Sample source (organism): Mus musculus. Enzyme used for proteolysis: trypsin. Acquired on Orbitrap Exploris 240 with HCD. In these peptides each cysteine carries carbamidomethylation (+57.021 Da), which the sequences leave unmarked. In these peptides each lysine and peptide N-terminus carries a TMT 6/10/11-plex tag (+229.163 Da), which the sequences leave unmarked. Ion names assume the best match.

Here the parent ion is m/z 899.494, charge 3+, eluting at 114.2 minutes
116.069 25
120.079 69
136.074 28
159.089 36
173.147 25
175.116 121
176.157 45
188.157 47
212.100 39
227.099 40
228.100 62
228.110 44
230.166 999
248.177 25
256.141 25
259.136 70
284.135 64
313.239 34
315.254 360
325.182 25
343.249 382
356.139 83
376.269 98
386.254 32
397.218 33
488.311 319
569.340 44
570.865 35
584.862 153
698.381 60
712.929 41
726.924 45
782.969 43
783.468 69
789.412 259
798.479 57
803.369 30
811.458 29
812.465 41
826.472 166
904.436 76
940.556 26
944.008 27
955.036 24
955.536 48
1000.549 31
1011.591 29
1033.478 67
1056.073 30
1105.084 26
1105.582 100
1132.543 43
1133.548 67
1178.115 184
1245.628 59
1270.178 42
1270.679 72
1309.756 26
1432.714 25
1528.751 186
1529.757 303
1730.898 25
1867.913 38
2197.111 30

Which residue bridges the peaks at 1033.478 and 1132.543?
Delta = 99.065; match: valine (V) (residue mass 99.068).

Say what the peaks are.
230.166: whole tag
343.249: b1
315.254: a1
488.311: y4
1529.757: y12 13C
789.412: y6
1528.751: y12
826.472: int. PEELK
584.862: b6++
175.116: y1
356.139: int. PEE
904.436: y7
259.136: y2-NH3
783.468: a5
1033.478: y8
284.135: int. PW
698.381: b4
1245.628: y10
569.340: b3
1132.543: y9
782.969: b9++
227.099: int. PE
159.089: imm. W
397.218: int. PWL
811.458: b5
1105.084: b14++
256.141: int. PW-CO

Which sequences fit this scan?
IPEELKPWLVEDWDLVTR
Chance of being right: 99%
Other candidates: none

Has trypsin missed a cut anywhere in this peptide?
None were missed.

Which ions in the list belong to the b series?
b1, b3, b4, b5, b6, b9 and b14.

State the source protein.
Mortality factor 4-like protein 2 (Morf4l2, Q9R0Q4), residues 125 to 142.

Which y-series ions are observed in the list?
y1, y4, y6, y7, y8, y9, y10 and y12.